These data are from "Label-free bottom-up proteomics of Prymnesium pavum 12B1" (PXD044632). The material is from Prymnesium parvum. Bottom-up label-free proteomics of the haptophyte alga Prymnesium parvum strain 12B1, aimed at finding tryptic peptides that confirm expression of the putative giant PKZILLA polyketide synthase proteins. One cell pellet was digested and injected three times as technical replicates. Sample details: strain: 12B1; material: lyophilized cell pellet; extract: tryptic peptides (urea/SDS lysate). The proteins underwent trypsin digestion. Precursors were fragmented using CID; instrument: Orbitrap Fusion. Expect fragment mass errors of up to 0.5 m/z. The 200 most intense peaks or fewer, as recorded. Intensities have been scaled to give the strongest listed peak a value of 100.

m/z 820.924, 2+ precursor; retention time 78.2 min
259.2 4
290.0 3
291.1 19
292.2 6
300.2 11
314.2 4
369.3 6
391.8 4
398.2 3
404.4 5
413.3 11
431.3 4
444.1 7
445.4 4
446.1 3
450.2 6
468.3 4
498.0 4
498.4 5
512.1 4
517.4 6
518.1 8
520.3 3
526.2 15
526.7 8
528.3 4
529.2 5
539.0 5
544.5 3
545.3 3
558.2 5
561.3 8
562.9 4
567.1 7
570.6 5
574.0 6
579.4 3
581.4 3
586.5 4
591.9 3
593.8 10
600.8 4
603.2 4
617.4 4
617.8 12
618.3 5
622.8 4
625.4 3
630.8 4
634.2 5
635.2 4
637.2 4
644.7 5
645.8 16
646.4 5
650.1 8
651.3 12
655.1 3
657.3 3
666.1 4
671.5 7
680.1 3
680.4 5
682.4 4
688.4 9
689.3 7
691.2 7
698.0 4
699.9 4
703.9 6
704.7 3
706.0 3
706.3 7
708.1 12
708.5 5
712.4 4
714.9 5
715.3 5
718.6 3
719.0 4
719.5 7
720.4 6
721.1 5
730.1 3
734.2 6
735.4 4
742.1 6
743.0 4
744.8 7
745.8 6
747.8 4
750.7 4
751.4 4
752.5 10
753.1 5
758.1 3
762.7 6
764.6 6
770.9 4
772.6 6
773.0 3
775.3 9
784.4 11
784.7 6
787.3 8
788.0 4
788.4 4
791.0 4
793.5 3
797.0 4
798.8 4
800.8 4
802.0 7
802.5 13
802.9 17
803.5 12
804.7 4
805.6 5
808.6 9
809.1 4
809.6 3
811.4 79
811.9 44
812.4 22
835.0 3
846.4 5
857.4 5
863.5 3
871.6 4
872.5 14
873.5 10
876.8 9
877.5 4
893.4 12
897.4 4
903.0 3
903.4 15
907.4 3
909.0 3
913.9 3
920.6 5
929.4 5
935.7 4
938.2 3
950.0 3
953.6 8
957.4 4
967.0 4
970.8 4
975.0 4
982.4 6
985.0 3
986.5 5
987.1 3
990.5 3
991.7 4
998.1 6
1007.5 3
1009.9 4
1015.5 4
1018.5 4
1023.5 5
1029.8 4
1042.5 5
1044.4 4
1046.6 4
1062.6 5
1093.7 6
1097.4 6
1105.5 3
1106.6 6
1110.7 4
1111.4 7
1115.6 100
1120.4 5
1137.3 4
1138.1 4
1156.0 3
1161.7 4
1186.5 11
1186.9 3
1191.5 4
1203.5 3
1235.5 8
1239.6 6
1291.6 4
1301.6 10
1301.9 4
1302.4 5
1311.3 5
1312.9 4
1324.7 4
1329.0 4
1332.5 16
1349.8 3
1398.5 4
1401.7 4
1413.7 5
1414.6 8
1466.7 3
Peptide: LLLDAPDGPVAESTSR
Estimated confidence: 99%
Competing matches: -
Theoretical neutral mass: 1639.8417 Da; Matched intensity: 21%; Backbone bonds with an ion: 10 of 15; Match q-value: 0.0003; Source protein: Uncharacterized protein (AB1Y20_003139, A0AB34JCJ8); Position in protein: 306-321; Residues whose order the peaks leave open: P9-A11, S13-S15
Identified fragments: 1115.6 [y11], 811.9 [parent-18(2+)], 526.2 [b5], 903.4 [y9], 708.1 [y14(2+)], 651.3 [y13(2+)], 1186.5 [y12], 593.8 [y12(2+)], 1301.6 [y13], 561.3 [y5-18], 1414.6 [y14], 1097.4 [y11-18], 450.2 [y4], 1062.6 [b11], 846.4 [y8], 1191.5 [b12], 1018.5 [y10], 1466.7 [b15]